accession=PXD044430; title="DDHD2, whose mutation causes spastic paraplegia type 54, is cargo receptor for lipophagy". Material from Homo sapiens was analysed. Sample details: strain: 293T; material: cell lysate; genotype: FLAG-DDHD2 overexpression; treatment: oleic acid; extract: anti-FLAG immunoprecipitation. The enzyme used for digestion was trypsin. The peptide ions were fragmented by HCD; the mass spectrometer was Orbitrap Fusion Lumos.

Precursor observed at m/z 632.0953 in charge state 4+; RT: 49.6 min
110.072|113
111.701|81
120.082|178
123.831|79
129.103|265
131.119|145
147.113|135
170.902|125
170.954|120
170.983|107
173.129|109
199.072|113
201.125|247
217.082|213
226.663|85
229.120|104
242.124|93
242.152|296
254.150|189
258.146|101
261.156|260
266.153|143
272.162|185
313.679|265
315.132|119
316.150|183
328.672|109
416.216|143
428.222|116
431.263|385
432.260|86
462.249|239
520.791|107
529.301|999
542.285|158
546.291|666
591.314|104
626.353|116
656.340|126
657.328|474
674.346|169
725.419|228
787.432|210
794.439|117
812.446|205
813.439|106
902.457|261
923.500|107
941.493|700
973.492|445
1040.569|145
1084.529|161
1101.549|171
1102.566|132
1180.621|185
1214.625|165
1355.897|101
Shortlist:
1) KASELPVSEVASILQADLQN(+0.98)GLNK | 99%
Mods: deamidation on N20
Formula: C109H185N29O39
Monoisotopic mass: 2524.3384 Da
Error: +5.4 ppm
Bonds covered: 17 of 23
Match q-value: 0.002
Protein match: Calcium-transporting ATPase type 2C member 1 (ATP2C1, P98194)
Residues: 25-48
Organism: Homo sapiens
Precursor neutral mass: 2524.352 Da
Identified fragments: 129.103 = y1-18, 147.113 = y1, 173.129 = internal SI-28, 199.072 = internal SE-18, 201.125 = internal SI, 217.082 = internal SE, 229.120 = internal EV, 242.152 = internal LQ, 254.150 = internal ASI-18, 258.146 = internal VAS, 261.156 = y2, 272.162 = internal ASI, 313.679 = b6(2+), 315.132 = internal QAD, 316.150 = internal VSE, 416.216 = b4, 431.263 = y4, 462.249 = b9-18(2+), 520.791 = b10(2+), 529.301 = b5, 542.285 = y10-18(2+), 546.291 = y5, 591.314 = b12-17(2+), 626.353 = b6, 657.328 = y6-17, 674.346 = y6, 725.419 = b7, 787.432 = y7, 794.439 = b8-18, 812.446 = b8, 902.457 = y8, 923.500 = b9-18, 941.493 = b9, 973.492 = y9, 1040.569 = b10, 1084.529 = y10-17, 1101.549 = y10, 1180.621 = b12-18, 1214.625 = y11